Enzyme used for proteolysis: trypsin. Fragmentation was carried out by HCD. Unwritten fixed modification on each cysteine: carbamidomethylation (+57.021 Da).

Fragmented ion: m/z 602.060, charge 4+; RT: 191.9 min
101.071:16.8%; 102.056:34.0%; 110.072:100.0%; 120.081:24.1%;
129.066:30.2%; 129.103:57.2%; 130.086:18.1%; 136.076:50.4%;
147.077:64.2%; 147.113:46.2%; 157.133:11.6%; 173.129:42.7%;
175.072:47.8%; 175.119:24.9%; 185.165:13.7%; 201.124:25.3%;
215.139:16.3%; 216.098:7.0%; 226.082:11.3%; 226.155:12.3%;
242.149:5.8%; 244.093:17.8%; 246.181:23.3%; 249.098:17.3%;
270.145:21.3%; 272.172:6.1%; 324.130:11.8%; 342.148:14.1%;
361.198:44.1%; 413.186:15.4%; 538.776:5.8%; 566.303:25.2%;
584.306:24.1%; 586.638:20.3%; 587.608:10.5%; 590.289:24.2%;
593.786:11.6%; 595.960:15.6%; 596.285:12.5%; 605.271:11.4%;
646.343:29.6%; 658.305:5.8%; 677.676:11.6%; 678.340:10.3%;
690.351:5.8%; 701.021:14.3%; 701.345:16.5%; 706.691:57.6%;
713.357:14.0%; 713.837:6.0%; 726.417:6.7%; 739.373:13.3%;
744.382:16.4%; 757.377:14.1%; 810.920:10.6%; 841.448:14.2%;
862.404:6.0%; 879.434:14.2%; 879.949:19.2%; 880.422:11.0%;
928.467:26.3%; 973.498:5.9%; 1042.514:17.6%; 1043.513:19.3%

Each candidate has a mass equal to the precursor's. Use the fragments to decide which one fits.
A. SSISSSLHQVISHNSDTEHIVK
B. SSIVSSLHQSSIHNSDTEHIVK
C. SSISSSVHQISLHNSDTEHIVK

C = SSISSSVHQISLHNSDTEHIVK. The b and y ion matches total 13 for A, 12 for B and 16 for C.

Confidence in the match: 99%
What each peak is: [(101.071, "Imm-Q"), (102.056, "Imm-E"), (110.072, "Imm-H"), (129.103, "y1-H2O"), (130.086, "y1-NH3"), (147.077, "a2"), (147.113, "y1"), (173.129, "internal SI-CO"), (175.072, "b2"), (201.124, "internal SI"), (242.149, "internal QI"), (246.181, "y2"), (270.145, "b3-H2O"), (586.638, "y15^3+"), (590.289, "y10^2+"), (677.676, "y18^3+"), (690.351, "y12^2+"), (706.691, "y19^3+"), (726.417, "y6"), (739.373, "b14^2+"), (744.382, "y20^3+"), (810.920, "y14^2+"), (841.448, "y7"), (879.434, "y15^2+"), (928.467, "y8"), (1042.514, "y9"), (1043.513, "y9 isotope")]